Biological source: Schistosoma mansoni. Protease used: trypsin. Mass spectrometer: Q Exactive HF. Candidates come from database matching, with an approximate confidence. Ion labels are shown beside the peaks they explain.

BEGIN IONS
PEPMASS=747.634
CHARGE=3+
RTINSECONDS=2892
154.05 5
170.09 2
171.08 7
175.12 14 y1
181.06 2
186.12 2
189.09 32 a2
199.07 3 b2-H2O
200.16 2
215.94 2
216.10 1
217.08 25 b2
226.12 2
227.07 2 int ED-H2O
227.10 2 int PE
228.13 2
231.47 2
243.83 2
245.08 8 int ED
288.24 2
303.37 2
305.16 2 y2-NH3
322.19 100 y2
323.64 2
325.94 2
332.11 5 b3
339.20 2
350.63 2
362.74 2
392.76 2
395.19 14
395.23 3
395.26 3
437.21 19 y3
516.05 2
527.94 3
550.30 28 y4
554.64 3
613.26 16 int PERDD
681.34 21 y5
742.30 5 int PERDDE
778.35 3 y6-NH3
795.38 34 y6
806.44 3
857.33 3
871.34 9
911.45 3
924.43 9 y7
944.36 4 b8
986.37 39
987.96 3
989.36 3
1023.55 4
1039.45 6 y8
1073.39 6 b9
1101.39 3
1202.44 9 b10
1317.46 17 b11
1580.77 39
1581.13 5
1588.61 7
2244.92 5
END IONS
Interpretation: SEDPERDDEEDENMIDFR
Confidence: 99%
PTMs: none; Formula: C89H133N25O41S; Calculated monoisotopic mass: 2239.8811 Da; Cleavages seen: 12 of 17; Measured neutral mass: 2239.880 Da